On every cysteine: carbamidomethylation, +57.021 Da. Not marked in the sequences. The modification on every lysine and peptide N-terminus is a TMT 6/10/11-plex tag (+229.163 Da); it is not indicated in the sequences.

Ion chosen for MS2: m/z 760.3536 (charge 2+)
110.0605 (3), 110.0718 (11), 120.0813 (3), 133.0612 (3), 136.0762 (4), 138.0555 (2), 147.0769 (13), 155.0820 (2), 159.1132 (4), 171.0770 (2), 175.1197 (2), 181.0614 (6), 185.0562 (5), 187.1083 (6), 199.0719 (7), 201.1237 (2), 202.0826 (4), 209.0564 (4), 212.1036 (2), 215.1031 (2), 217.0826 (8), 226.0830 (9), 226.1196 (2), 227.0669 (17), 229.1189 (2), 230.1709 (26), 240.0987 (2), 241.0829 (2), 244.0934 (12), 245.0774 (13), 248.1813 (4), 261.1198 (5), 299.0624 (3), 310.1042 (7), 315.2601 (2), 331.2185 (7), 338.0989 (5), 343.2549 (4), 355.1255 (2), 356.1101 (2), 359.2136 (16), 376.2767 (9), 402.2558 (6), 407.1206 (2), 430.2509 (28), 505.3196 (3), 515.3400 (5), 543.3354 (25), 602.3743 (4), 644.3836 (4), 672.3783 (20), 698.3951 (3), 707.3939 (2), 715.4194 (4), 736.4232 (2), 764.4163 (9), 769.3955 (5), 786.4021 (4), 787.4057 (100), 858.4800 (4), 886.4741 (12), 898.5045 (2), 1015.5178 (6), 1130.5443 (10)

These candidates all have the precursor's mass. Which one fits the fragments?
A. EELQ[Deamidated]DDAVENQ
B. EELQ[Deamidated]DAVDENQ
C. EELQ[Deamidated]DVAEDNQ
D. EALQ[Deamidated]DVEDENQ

D, which is EALQ[Deamidated]DVEDENQ. Counting the matched b and y ions gives 4 for A, 5 for B, 4 for C and 10 for D.

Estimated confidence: 99%
Explained peaks:
y1 147.0769
y2 261.1198
b1 359.2136
b2 430.2509
b3 543.3354
b4 672.3783
b5 787.4057
b6 886.4741
b7 1015.5178
b8 1130.5443
y2-NH3 244.0934
b5-H2O 769.3955
a1 331.2185
a2 402.2558
a3 515.3400
a4 644.3836
a6 858.4800
int. DV-CO 187.1083
int. VE-CO 201.1237
int. DV 215.1031
int. Q[Deamidated]D-CO 217.0826
int. VE 229.1189
int. Q[Deamidated]D 245.0774
tag ion 230.1709